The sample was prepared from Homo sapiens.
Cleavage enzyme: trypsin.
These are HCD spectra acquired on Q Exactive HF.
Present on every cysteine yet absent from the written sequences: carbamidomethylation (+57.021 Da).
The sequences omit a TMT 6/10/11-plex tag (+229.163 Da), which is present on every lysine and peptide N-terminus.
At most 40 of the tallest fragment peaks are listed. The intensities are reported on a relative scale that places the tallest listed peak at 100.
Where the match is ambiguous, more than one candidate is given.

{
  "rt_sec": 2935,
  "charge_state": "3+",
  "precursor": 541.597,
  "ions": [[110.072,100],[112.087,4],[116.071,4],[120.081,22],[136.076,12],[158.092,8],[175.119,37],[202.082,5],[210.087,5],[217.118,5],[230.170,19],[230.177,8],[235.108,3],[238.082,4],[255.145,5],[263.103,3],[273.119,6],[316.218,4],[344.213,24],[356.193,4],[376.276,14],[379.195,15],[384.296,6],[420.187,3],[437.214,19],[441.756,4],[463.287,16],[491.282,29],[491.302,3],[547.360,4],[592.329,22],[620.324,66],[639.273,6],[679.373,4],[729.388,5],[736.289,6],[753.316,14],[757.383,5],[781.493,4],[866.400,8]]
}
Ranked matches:
1. NFEHLNSDFDR (99%)
Mods: only the fixed ones
Monoisotopic mass: 1621.7688 Da
Measured neutral mass: 1621.769 Da
Assignments: Imm-H (110.072), Imm-R-NH3 (112.087), Imm-F (120.081), y(1)-NH3 (158.092), y(1) (175.119), internal-NS (202.082), whole tag (230.170), internal-DF-CO (235.108), internal-DF (263.103), y(2)-NH3 (273.119), a(1) (316.218), b(1) (344.213), b(4)++ (379.195), y(3)-NH3 (420.187), y(3) (437.214), a(2) (463.287), b(2) (491.282), a(3) (592.329), b(3) (620.324), y(5) (639.273), a(4) (729.388), y(6)-NH3 (736.289), y(6) (753.316), b(4) (757.383), y(7) (866.400)